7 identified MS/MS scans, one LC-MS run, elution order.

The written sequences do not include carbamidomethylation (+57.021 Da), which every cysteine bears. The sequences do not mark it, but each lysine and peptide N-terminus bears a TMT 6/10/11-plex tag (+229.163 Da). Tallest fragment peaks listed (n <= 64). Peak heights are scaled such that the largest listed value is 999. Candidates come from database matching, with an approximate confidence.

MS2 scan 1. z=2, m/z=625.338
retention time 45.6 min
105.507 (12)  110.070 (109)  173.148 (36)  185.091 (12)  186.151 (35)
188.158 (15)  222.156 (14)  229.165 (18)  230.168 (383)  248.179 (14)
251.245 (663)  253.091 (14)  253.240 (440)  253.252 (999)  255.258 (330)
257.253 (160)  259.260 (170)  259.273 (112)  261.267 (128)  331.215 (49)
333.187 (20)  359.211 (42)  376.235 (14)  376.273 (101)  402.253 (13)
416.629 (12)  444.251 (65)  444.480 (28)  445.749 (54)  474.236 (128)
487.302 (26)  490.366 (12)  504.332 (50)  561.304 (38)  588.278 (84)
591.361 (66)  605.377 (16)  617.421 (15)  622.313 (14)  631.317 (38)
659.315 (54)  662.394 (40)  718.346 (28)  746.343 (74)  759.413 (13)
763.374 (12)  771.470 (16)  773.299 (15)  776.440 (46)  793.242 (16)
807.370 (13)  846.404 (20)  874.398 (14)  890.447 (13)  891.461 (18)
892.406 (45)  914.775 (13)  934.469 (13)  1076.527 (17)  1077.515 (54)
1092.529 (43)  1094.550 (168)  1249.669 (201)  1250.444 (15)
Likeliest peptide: EDNASQK
Match confidence: 90%
PTMs: only the fixed ones
Neutral mass: 1248.661 Da
Stretches of unproven order: none
What each peak is:
105.507 (12) [?]  110.070 (109) [?]  173.148 (36) [?]  185.091 (12) [?]  186.151 (35) [?]
188.158 (15) [?]  222.156 (14) [?]  229.165 (18) [?]  230.168 (383) [cleaved tag]  248.179 (14) [?]
251.245 (663) [?]  253.091 (14) [?]  253.240 (440) [?]  253.252 (999) [?]  255.258 (330) [?]
257.253 (160) [?]  259.260 (170) [?]  259.273 (112) [?]  261.267 (128) [?]  331.215 (49) [a1]
333.187 (20) [?]  359.211 (42) [b1]  376.235 (14) [?]  376.273 (101) [y1]  402.253 (13) [?]
416.629 (12) [?]  444.251 (65) [?]  444.480 (28) [?]  445.749 (54) [?]  474.236 (128) [b2]
487.302 (26) [y2-17]  490.366 (12) [?]  504.332 (50) [y2]  561.304 (38) [?]  588.278 (84) [b3]
591.361 (66) [y3]  605.377 (16) [?]  617.421 (15) [?]  622.313 (14) [?]  631.317 (38) [a4]
659.315 (54) [b4]  662.394 (40) [y4]  718.346 (28) [a5]  746.343 (74) [b5]  759.413 (13) [y5-17]
763.374 (12) [?]  771.470 (16) [?]  773.299 (15) [?]  776.440 (46) [y5]  793.242 (16) [?]
807.370 (13) [?]  846.404 (20) [a6]  874.398 (14) [b6]  890.447 (13) [?]  891.461 (18) [y6]
892.406 (45) [?]  914.775 (13) [?]  934.469 (13) [?]  1076.527 (17) [?]  1077.515 (54) [?]
1092.529 (43) [?]  1094.550 (168) [?]  1249.669 (201) [parent]  1250.444 (15) [?]

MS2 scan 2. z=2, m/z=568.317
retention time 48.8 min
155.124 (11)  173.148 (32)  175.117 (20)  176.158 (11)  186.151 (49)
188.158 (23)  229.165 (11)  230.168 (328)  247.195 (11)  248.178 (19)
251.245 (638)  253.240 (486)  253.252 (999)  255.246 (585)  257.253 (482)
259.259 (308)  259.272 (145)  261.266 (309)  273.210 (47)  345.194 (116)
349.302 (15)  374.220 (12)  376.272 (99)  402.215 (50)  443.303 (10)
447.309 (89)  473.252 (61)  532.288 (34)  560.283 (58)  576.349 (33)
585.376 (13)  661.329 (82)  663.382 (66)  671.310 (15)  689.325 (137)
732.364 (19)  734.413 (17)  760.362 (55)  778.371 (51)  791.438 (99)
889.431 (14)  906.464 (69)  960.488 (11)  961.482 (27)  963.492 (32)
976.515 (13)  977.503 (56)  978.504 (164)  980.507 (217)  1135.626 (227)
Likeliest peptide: DGASEAK
Match confidence: 90%
PTMs: only the fixed ones
Neutral mass: 1134.619 Da
Stretches of unproven order: none
What each peak is:
155.124 (11) [?]  173.148 (32) [?]  175.117 (20) [?]  176.158 (11) [?]  186.151 (49) [?]
188.158 (23) [?]  229.165 (11) [?]  230.168 (328) [cleaved tag]  247.195 (11) [?]  248.178 (19) [?]
251.245 (638) [?]  253.240 (486) [?]  253.252 (999) [?]  255.246 (585) [?]  257.253 (482) [?]
259.259 (308) [?]  259.272 (145) [?]  261.266 (309) [?]  273.210 (47) [?]  345.194 (116) [b1]
349.302 (15) [?]  374.220 (12) [a2]  376.272 (99) [y1]  402.215 (50) [b2]  443.303 (10) [?]
447.309 (89) [y2]  473.252 (61) [b3]  532.288 (34) [a4]  560.283 (58) [b4]  576.349 (33) [y3]
585.376 (13) [?]  661.329 (82) [a5]  663.382 (66) [y4]  671.310 (15) [b5-18]  689.325 (137) [b5]
732.364 (19) [a6]  734.413 (17) [y5]  760.362 (55) [b6]  778.371 (51) [?]  791.438 (99) [y6]
889.431 (14) [?]  906.464 (69) [?]  960.488 (11) [?]  961.482 (27) [?]  963.492 (32) [?]
976.515 (13) [?]  977.503 (56) [?]  978.504 (164) [?]  980.507 (217) [?]  1135.626 (227) [parent]

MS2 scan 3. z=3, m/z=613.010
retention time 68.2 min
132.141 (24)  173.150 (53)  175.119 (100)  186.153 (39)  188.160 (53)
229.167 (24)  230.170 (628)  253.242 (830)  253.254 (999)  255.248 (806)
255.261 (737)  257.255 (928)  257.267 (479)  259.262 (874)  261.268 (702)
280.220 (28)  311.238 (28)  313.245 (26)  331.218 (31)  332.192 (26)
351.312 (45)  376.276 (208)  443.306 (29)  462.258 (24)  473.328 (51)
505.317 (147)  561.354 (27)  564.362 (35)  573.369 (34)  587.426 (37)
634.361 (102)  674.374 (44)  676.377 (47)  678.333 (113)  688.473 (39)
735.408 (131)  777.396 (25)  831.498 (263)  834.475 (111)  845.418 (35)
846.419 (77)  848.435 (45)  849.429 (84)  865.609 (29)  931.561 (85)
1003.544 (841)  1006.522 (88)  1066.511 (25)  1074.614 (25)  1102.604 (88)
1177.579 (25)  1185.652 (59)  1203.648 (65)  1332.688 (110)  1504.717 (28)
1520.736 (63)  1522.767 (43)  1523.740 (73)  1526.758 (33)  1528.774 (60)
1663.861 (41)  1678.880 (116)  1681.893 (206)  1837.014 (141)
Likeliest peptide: KEDGDVTEEK
Match confidence: 99%
PTMs: only the fixed ones
Neutral mass: 1836.008 Da
Stretches of unproven order: E2-D3, G4-D5
What each peak is:
132.141 (24) [?]  173.150 (53) [?]  175.119 (100) [?]  186.153 (39) [?]  188.160 (53) [?]
229.167 (24) [?]  230.170 (628) [cleaved tag]  253.242 (830) [?]  253.254 (999) [?]  255.248 (806) [?]
255.261 (737) [?]  257.255 (928) [?]  257.267 (479) [?]  259.262 (874) [?]  261.268 (702) [?]
280.220 (28) [?]  311.238 (28) [?]  313.245 (26) [?]  331.218 (31) [?]  332.192 (26) [?]
351.312 (45) [?]  376.276 (208) [y1]  443.306 (29) [?]  462.258 (24) [?]  473.328 (51) [?]
505.317 (147) [y2]  561.354 (27) [?]  564.362 (35) [?]  573.369 (34) [?]  587.426 (37) [b1]
634.361 (102) [y3]  674.374 (44) [?]  676.377 (47) [?]  678.333 (113) [?]  688.473 (39) [a2]
735.408 (131) [y4]  777.396 (25) [?]  831.498 (263) [b3]  834.475 (111) [y5]  845.418 (35) [?]
846.419 (77) [?]  848.435 (45) [?]  849.429 (84) [?]  865.609 (29) [?]  931.561 (85) [?]
1003.544 (841) [b5]  1006.522 (88) [y7]  1066.511 (25) [?]  1074.614 (25) [a6]  1102.604 (88) [b6]
1177.579 (25) [?]  1185.652 (59) [b7-18]  1203.648 (65) [b7]  1332.688 (110) [b8]  1504.717 (28) [?]
1520.736 (63) [?]  1522.767 (43) [?]  1523.740 (73) [?]  1526.758 (33) [?]  1528.774 (60) [?]
1663.861 (41) [?]  1678.880 (116) [?]  1681.893 (206) [?]  1837.014 (141) [parent]

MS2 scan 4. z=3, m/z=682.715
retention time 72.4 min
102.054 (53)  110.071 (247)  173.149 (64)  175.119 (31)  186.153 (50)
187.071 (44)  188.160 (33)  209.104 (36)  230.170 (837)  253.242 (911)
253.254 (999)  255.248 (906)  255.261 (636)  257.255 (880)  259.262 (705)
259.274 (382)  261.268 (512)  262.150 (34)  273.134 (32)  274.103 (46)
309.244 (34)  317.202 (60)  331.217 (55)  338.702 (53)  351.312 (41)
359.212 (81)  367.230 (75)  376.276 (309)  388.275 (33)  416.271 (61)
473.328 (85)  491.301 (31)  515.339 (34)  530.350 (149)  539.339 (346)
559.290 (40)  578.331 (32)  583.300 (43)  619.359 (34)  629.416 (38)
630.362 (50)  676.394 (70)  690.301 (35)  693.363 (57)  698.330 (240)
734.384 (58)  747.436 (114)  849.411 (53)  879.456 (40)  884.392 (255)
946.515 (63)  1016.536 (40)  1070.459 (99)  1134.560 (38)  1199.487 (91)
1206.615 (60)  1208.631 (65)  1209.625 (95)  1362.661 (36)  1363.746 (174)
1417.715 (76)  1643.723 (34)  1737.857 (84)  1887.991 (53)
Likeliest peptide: EAENKEEEVGPK
Match confidence: 90%
PTMs: only the fixed ones
Neutral mass: 2045.123 Da
Stretches of unproven order: A2-E3, N4-K5
What each peak is:
102.054 (53) [imm(E)]  110.071 (247) [?]  173.149 (64) [?]  175.119 (31) [?]  186.153 (50) [?]
187.071 (44) [?]  188.160 (33) [?]  209.104 (36) [?]  230.170 (837) [cleaved tag]  253.242 (911) [?]
253.254 (999) [?]  255.248 (906) [?]  255.261 (636) [?]  257.255 (880) [?]  259.262 (705) [?]
259.274 (382) [?]  261.268 (512) [?]  262.150 (34) [?]  273.134 (32) [?]  274.103 (46) [?]
309.244 (34) [?]  317.202 (60) [?]  331.217 (55) [a1]  338.702 (53) [?]  351.312 (41) [?]
359.212 (81) [b1]  367.230 (75) [?]  376.276 (309) [y1]  388.275 (33) [?]  416.271 (61) [?]
473.328 (85) [y2]  491.301 (31) [?]  515.339 (34) [?]  530.350 (149) [y3]  539.339 (346) [?]
559.290 (40) [b3]  578.331 (32) [?]  583.300 (43) [?]  619.359 (34) [?]  629.416 (38) [y4]
630.362 (50) [?]  676.394 (70) [?]  690.301 (35) [?]  693.363 (57) [?]  698.330 (240) [?]
734.384 (58) [?]  747.436 (114) [?]  849.411 (53) [?]  879.456 (40) [?]  884.392 (255) [?]
946.515 (63) [?]  1016.536 (40) [y7]  1070.459 (99) [?]  1134.560 (38) [?]  1199.487 (91) [?]
1206.615 (60) [?]  1208.631 (65) [?]  1209.625 (95) [?]  1362.661 (36) [?]  1363.746 (174) [?]
1417.715 (76) [b8]  1643.723 (34) [?]  1737.857 (84) [?]  1887.991 (53) [?]

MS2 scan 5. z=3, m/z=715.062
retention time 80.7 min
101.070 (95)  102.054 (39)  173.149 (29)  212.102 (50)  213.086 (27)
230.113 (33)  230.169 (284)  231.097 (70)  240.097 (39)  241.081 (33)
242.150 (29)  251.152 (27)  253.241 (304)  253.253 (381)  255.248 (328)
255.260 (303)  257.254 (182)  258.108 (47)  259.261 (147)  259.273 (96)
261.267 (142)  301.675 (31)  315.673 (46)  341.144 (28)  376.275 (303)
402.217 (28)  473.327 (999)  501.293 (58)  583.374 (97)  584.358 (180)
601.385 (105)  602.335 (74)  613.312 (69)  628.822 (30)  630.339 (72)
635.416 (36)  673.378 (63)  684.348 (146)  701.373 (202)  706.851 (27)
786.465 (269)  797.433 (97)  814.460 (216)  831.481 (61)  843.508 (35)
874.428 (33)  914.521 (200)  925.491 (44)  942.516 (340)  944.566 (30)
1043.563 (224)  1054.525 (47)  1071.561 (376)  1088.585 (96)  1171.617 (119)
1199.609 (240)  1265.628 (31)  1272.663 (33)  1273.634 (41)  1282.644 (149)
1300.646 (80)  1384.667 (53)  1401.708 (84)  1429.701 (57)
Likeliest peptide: RDEAIQEQTEIQPK
Match confidence: 99%
PTMs: only the fixed ones
Neutral mass: 2142.164 Da
Stretches of unproven order: R1-D2
What each peak is:
101.070 (95) [imm(Q)]  102.054 (39) [imm(E)]  173.149 (29) [?]  212.102 (50) [internal QT-18]  213.086 (27) [internal TE-18]
230.113 (33) [internal QT]  230.169 (284) [cleaved tag]  231.097 (70) [internal TE]  240.097 (39) [internal QE-18]  241.081 (33) [?]
242.150 (29) [b2-18(2+)]  251.152 (27) [b2(2+)]  253.241 (304) [?]  253.253 (381) [?]  255.248 (328) [?]
255.260 (303) [?]  257.254 (182) [?]  258.108 (47) [internal QE]  259.261 (147) [?]  259.273 (96) [?]
261.267 (142) [?]  301.675 (31) [?]  315.673 (46) [b3(2+)]  341.144 (28) [?]  376.275 (303) [y1]
402.217 (28) [?]  473.327 (999) [y2]  501.293 (58) [b2]  583.374 (97) [y3-18]  584.358 (180) [y3-17]
601.385 (105) [y3]  602.335 (74) [?]  613.312 (69) [b3-17]  628.822 (30) [?]  630.339 (72) [b3]
635.416 (36) [?]  673.378 (63) [a4]  684.348 (146) [b4-17]  701.373 (202) [b4]  706.851 (27) [b10-17(2+)]
786.465 (269) [a5]  797.433 (97) [b5-17]  814.460 (216) [b5]  831.481 (61) [?]  843.508 (35) [y5]
874.428 (33) [?]  914.521 (200) [a6]  925.491 (44) [b6-17]  942.516 (340) [b6]  944.566 (30) [y6]
1043.563 (224) [a7]  1054.525 (47) [b7-17]  1071.561 (376) [b7]  1088.585 (96) [?]  1171.617 (119) [a8]
1199.609 (240) [b8]  1265.628 (31) [?]  1272.663 (33) [?]  1273.634 (41) [?]  1282.644 (149) [b9-18]
1300.646 (80) [?]  1384.667 (53) [?]  1401.708 (84) [a10]  1429.701 (57) [b10]

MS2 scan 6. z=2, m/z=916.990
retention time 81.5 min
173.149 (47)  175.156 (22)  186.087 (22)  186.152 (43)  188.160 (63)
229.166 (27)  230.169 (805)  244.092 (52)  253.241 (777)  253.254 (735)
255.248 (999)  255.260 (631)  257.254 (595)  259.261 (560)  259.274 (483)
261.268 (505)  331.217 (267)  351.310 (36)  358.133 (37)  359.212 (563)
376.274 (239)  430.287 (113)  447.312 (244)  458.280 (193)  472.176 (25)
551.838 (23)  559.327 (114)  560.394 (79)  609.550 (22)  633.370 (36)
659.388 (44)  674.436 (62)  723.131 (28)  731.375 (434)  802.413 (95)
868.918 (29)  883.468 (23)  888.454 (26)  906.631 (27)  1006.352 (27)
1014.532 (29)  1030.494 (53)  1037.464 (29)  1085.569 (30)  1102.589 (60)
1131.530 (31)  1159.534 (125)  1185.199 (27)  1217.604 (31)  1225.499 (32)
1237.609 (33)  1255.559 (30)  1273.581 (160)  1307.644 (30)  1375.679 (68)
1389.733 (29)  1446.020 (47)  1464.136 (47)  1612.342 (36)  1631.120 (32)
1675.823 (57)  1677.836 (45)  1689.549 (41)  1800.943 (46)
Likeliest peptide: EVTGDANNENIAK
Match confidence: 99%
PTMs: only the fixed ones
Neutral mass: 1831.965 Da
Stretches of unproven order: G4-D5
What each peak is:
173.149 (47) [?]  175.156 (22) [?]  186.087 (22) [?]  186.152 (43) [?]  188.160 (63) [?]
229.166 (27) [?]  230.169 (805) [cleaved tag]  244.092 (52) [internal GDA]  253.241 (777) [?]  253.254 (735) [?]
255.248 (999) [?]  255.260 (631) [?]  257.254 (595) [?]  259.261 (560) [?]  259.274 (483) [?]
261.268 (505) [?]  331.217 (267) [a1]  351.310 (36) [?]  358.133 (37) [internal NNE]  359.212 (563) [b1]
376.274 (239) [y1]  430.287 (113) [a2]  447.312 (244) [y2]  458.280 (193) [b2]  472.176 (25) [internal NNEN]
551.838 (23) [?]  559.327 (114) [b3]  560.394 (79) [y3]  609.550 (22) [?]  633.370 (36) [?]
659.388 (44) [?]  674.436 (62) [y4]  723.131 (28) [?]  731.375 (434) [b5]  802.413 (95) [b6]
868.918 (29) [?]  883.468 (23) [?]  888.454 (26) [?]  906.631 (27) [?]  1006.352 (27) [?]
1014.532 (29) [y7-17]  1030.494 (53) [b8]  1037.464 (29) [?]  1085.569 (30) [y8-17]  1102.589 (60) [y8]
1131.530 (31) [?]  1159.534 (125) [b9]  1185.199 (27) [?]  1217.604 (31) [?]  1225.499 (32) [?]
1237.609 (33) [?]  1255.559 (30) [b10-18]  1273.581 (160) [b10]  1307.644 (30) [?]  1375.679 (68) [?]
1389.733 (29) [?]  1446.020 (47) [?]  1464.136 (47) [?]  1612.342 (36) [?]  1631.120 (32) [?]
1675.823 (57) [?]  1677.836 (45) [?]  1689.549 (41) [?]  1800.943 (46) [?]

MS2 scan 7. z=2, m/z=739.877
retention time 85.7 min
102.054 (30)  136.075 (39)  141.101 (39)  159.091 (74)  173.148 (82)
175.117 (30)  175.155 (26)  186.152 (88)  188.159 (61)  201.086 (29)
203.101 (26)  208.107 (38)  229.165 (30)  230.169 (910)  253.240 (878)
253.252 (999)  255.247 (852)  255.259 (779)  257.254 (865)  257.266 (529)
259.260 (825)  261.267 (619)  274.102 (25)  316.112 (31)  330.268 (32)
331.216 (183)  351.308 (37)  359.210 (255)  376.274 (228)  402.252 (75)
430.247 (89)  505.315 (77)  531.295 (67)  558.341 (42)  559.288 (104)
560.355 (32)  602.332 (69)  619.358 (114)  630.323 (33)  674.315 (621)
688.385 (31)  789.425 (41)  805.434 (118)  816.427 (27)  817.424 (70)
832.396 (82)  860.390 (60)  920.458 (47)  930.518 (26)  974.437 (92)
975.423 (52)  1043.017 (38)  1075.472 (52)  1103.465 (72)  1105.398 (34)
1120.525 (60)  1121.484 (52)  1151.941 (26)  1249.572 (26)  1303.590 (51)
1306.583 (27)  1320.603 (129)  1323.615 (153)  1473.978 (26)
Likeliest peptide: EAEDWNEK
Match confidence: 99%
PTMs: only the fixed ones
Neutral mass: 1477.739 Da
Stretches of unproven order: none
What each peak is:
102.054 (30) [imm(E)]  136.075 (39) [?]  141.101 (39) [?]  159.091 (74) [imm(W)]  173.148 (82) [?]
175.117 (30) [?]  175.155 (26) [?]  186.152 (88) [?]  188.159 (61) [?]  201.086 (29) [?]
203.101 (26) [?]  208.107 (38) [?]  229.165 (30) [?]  230.169 (910) [cleaved tag]  253.240 (878) [?]
253.252 (999) [?]  255.247 (852) [?]  255.259 (779) [?]  257.254 (865) [?]  257.266 (529) [?]
259.260 (825) [?]  261.267 (619) [?]  274.102 (25) [?]  316.112 (31) [internal AED]  330.268 (32) [?]
331.216 (183) [a1]  351.308 (37) [?]  359.210 (255) [b1]  376.274 (228) [y1]  402.252 (75) [a2]
430.247 (89) [b2]  505.315 (77) [y2]  531.295 (67) [a3]  558.341 (42) [?]  559.288 (104) [b3]
560.355 (32) [?]  602.332 (69) [y3-17]  619.358 (114) [y3]  630.323 (33) [?]  674.315 (621) [b4]
688.385 (31) [?]  789.425 (41) [?]  805.434 (118) [y4]  816.427 (27) [?]  817.424 (70) [?]
832.396 (82) [a5]  860.390 (60) [b5]  920.458 (47) [y5]  930.518 (26) [?]  974.437 (92) [b6]
975.423 (52) [?]  1043.017 (38) [?]  1075.472 (52) [?]  1103.465 (72) [?]  1105.398 (34) [?]
1120.525 (60) [?]  1121.484 (52) [?]  1151.941 (26) [?]  1249.572 (26) [?]  1303.590 (51) [?]
1306.583 (27) [?]  1320.603 (129) [?]  1323.615 (153) [?]  1473.978 (26) [?]

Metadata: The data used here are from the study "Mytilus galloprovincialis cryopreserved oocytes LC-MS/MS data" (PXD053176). The material is from Mytilus galloprovincialis. The study tests how two cryoprotectants, dimethyl sulfoxide and ethylene glycol, affect Mediterranean mussel oocytes, either alone with flash freezing or followed by monitored slow freezing, against seawater controls. Oocytes from four females were split into five treatments. The 20 samples were TMT-labelled and pooled, so each run holds a mix of conditions. Conditions of this sample: material: oocytes; multiplexed conditions: seawater control, DMSO 1.5 M, ethylene glycol 1.5 M, each cryoprotectant with flash freezing or monitored slow freezing; fraction: 1. Digested with trypsin. Analysis was carried out on LTQ Orbitrap Elite.